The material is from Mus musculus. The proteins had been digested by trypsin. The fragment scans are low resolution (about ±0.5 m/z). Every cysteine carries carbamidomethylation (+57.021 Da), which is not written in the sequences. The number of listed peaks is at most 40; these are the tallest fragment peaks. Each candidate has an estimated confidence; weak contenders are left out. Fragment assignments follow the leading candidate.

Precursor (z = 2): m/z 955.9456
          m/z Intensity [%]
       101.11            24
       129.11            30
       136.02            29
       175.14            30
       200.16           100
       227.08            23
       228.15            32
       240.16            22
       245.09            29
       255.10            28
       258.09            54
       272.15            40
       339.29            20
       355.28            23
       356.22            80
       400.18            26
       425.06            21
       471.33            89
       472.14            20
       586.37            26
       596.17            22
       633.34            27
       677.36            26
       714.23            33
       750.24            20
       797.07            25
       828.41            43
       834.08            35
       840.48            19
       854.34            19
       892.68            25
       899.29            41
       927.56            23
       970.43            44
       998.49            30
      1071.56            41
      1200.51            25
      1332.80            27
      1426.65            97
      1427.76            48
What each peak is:
175.14	y1
200.16	a2
228.15	b2
255.10	y2-17
272.15	y2
339.29	b3-17
356.22	b3
400.18	y4
471.33	y5
472.14	y5 isotope
586.37	y6
714.23	y7
828.41	y8
840.48	b7
899.29	y9
970.43	y10
1071.56	y11
1200.51	y12
1426.65	y14
1427.76	y14 isotope
Ranked matches:
#1 NIQEPEETAANQDAGAPR	0.99
Modified residues: none | Molecular formula: C77H123N25O32 | Calculated mass: 1909.8766 Da | Mass error: +0.0 ppm | Protein match: Palladin (Palld, Q9ET54) | Protein positions: 954-971 | Organism: Mus musculus | Residues whose order the peaks leave open: N1-I2, P5-E6, G15-A16